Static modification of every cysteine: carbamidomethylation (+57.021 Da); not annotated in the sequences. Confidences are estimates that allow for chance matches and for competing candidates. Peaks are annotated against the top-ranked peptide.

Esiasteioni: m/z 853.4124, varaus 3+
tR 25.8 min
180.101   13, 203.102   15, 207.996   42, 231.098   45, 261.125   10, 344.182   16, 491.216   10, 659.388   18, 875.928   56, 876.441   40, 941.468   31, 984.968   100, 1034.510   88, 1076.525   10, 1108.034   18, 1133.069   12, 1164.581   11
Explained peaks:
659.388: y6
875.928: y15^2
941.468: y16^2
984.968: y17^2
1034.510: y18^2
1108.034: y19^2
1164.581: y20^2
231.098: b2
344.182: b3
491.216: b4
203.102: a2
261.125: int. LM(ox)
Plausible peptides:
#1 TELM(ox)VSMGYTREEIQDSLVGQR (fairly high, 90%)
Chemical formula: C106H176N30O39S2
Explained intensity: 78%
Bonds covered: 7 of 21
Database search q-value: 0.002
Protein's organism: Homo sapiens
Measured neutral mass: 2557.215 Da

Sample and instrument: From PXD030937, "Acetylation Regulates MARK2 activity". Origin (species): Homo sapiens. The sample: strain: 293A; material: immunopurified MARK2 gel band from transfected cells; genotype: MARK2-K82R (kinase inactive) overexpression. The digestion used trypsin. Note that the data were acquired on Q Exactive HF with HCD fragmentation.